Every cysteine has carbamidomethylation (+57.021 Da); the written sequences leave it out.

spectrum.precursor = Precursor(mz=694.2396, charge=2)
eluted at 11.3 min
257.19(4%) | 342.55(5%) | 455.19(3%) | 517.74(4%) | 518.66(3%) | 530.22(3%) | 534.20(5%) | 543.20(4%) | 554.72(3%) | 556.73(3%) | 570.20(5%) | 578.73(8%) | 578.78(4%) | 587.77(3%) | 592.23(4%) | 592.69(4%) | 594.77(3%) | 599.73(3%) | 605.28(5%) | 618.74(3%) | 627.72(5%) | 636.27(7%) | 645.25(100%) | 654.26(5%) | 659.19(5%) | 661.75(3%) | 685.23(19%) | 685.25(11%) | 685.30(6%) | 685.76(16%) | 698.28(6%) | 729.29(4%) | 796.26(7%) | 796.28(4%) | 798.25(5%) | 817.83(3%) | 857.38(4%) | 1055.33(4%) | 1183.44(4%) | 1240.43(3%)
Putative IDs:
  GFEEEHKDS[Phospho]DD - 99%
Calculated monoisotopic mass: 1386.4613 Da | Matched intensity: 58% | Bond coverage: 5 of 10 | Protein match: Splicing factor 3B subunit 2 (SF3B2, Q13435) | Specificity: one end was not made by the enzyme | Stretches of unproven order: G1-E5, D8-S9
Peak identities:
257.19(4%) "unknown" | 342.55(5%) "unknown" | 455.19(3%) "unknown" | 517.74(4%) "unknown" | 518.66(3%) "y8-H2O(2+)" | 530.22(3%) "unknown" | 534.20(5%) "unknown" | 543.20(4%) "y9-H3PO4(2+)" | 554.72(3%) "unknown" | 556.73(3%) "unknown" | 570.20(5%) "b9(2+)" | 578.73(8%) "b10-H3PO4(2+)" | 578.78(4%) "unknown" | 587.77(3%) "unknown" | 592.23(4%) "b5" | 592.69(4%) "unknown" | 594.77(3%) "unknown" | 599.73(3%) "unknown" | 605.28(5%) "unknown" | 618.74(3%) "unknown" | 627.72(5%) "b10(2+)" | 636.27(7%) "unknown" | 645.25(100%) "precursor-H3PO4(2+)" | 654.26(5%) "unknown" | 659.19(5%) "y5" | 661.75(3%) "unknown" | 685.23(19%) "precursor-H2O(2+)" | 685.25(11%) "unknown" | 685.30(6%) "unknown" | 685.76(16%) "unknown" | 698.28(6%) "y6-H3PO4" | 729.29(4%) "b6" | 796.26(7%) "y6" | 796.28(4%) "unknown" | 798.25(5%) "unknown" | 817.83(3%) "unknown" | 857.38(4%) "b7" | 1055.33(4%) "unknown" | 1183.44(4%) "unknown" | 1240.43(3%) "unknown"

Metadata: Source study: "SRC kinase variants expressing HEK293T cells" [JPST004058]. Sample from Homo sapiens. Conditions of this sample: strain: HEK293T; material: cell lysate; extract: TiO2 phosphopeptide enrichment. Protein digestion was performed with trypsin.